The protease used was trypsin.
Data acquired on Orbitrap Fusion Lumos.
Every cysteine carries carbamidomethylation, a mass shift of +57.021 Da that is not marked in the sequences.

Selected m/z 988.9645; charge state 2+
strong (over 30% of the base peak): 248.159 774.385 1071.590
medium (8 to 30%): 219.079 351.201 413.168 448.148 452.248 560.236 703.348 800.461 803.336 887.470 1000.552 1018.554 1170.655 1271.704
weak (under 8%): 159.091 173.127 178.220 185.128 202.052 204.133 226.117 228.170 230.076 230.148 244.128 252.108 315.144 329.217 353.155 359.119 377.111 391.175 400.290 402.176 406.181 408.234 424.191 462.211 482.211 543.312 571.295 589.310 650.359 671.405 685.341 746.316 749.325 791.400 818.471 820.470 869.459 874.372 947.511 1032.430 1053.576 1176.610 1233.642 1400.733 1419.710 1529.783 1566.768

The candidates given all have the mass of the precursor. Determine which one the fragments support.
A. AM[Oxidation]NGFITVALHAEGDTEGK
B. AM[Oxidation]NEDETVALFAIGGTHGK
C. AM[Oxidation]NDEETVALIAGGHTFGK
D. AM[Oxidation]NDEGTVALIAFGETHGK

C, namely AM[Oxidation]NDEETVALIAGGHTFGK.

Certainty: 99%
Identified fragments: 204.133 -> y2 +GK, 351.201 -> y3 +F, 452.248 -> y4 +T, 589.310 -> y5 +H, 703.348 -> y7 +GG, 774.385 -> y8 +A, 887.470 -> y9 +I, 1000.552 -> y10 +L, 1071.590 -> y11 +A, 1170.655 -> y12 +V, 1271.704 -> y13 +T, 1400.733 -> y14 +E, 1529.783 -> y15 +E, 219.079 -> b2 +AM[Oxidation], 448.148 -> b4 +ND, 571.295 -> y5-H2O, 685.341 -> y7-H2O, 869.459 -> y9-H2O, 1053.576 -> y11-H2O, 252.108 -> GGH internal, 353.155 -> GGHT internal, 359.119 -> NDE internal, 377.111 -> M[Oxidation]ND internal